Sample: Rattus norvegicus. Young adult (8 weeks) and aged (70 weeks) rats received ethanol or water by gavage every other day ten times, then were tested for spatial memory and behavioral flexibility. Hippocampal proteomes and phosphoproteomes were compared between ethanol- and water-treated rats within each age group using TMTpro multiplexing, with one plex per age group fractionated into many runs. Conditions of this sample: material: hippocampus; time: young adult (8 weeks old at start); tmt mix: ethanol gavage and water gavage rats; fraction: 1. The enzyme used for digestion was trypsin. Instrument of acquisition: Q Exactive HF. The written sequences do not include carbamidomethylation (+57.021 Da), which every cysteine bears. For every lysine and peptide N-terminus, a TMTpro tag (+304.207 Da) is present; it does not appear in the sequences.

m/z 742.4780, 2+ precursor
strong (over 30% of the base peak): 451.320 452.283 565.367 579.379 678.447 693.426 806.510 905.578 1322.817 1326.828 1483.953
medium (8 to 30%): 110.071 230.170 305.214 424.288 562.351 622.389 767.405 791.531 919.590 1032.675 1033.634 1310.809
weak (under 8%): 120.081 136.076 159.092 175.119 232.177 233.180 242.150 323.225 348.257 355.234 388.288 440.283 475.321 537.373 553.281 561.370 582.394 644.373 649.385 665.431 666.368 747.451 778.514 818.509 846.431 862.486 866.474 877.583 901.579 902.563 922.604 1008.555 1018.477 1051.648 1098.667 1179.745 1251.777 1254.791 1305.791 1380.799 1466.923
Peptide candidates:
- FIQLVQK [very high]
Molecular formula: C58[13C]14H120N12[15N]4O16
Calculated monoisotopic mass: 1482.9419 Da
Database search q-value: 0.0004
Precursor neutral mass: 1482.941 Da
Assignments: 120.081 is imm F, 242.150 is int. IQ, 305.214 is whole tag, 355.234 is int. IQL, 424.288 is a1+, 451.320 is y1+, 452.283 is b1+, 537.373 is a2+, 561.370 is y2-H2O+, 562.351 is y2-NH3+, 565.367 is b2+, 579.379 is y2+, 665.431 is a3+, 678.447 is y3+, 693.426 is b3+, 778.514 is a4+, 791.531 is y4+, 806.510 is b4+, 877.583 is a5+, 902.563 is y5-NH3+, 905.578 is b5+, 919.590 is y5+, 1032.675 is y6+, 1033.634 is b6+, 1483.953 is precursor+